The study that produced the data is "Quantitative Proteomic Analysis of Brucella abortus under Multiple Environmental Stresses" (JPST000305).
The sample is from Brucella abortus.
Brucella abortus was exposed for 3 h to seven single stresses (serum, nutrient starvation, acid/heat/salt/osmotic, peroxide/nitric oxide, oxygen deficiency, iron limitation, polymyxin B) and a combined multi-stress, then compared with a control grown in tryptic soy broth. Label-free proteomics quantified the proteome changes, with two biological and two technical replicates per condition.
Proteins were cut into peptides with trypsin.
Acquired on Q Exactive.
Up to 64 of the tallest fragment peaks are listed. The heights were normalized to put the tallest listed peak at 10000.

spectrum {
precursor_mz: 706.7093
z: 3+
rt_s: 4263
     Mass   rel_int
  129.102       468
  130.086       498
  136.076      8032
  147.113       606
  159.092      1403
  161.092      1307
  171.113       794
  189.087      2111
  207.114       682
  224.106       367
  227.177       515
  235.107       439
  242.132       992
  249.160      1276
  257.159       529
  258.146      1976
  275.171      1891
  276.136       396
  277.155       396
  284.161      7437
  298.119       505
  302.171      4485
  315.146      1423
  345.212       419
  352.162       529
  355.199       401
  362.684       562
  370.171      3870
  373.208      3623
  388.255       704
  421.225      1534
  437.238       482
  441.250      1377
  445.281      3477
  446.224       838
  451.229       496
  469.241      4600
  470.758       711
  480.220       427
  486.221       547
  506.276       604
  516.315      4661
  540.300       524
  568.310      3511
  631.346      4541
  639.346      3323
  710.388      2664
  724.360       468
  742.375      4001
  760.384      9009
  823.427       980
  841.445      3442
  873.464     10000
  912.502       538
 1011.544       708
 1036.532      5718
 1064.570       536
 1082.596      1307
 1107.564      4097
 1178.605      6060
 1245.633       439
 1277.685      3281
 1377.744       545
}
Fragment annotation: 147.113 (y1), 275.171 (y2), 388.255 (y3), 445.281 (y4), 516.315 (y5), 631.346 (y6), 760.384 (y7), 873.464 (y8), 437.238 (y8^2+), 1036.532 (y9), 1107.564 (y10), 1178.605 (y11), 1277.685 (y12), 639.346 (y12^2+), 189.087 (b2), 302.171 (b3), 373.208 (b4), 742.375 (b8), 841.445 (b9), 1011.544 (b11), 1082.596 (b12), 1245.633 (b13), 129.102 (y1-H2O), 130.086 (y1-NH3), 257.159 (y2-H2O), 258.146 (y2-NH3), 284.161 (b3-H2O), 355.199 (b4-H2O), 724.360 (b8-H2O), 823.427 (b9-H2O), 1064.570 (b12-H2O), 161.092 (a2), 345.212 (a4), 171.113 (internal VA), 207.114 (internal AY-CO), 235.107 (internal AY), 249.160 (internal YL-CO), 277.155 (internal YL), 370.171 (internal PGSQ), 469.241 (internal PGSQV), 568.310 (internal PGSQVV), 136.076 (imm(Y))
Possible identities: {"TSLAPGSQVVAAYLEDAGLQK": 0.99}
Calculated monoisotopic mass: 2117.1004 Da; Precursor error: +2.7 ppm; Intensity explained: 87%; Protein match: Aconitate hydratase (acnA, Q57FS8); Species: Brucella abortus; Observed mass: 2117.106 Da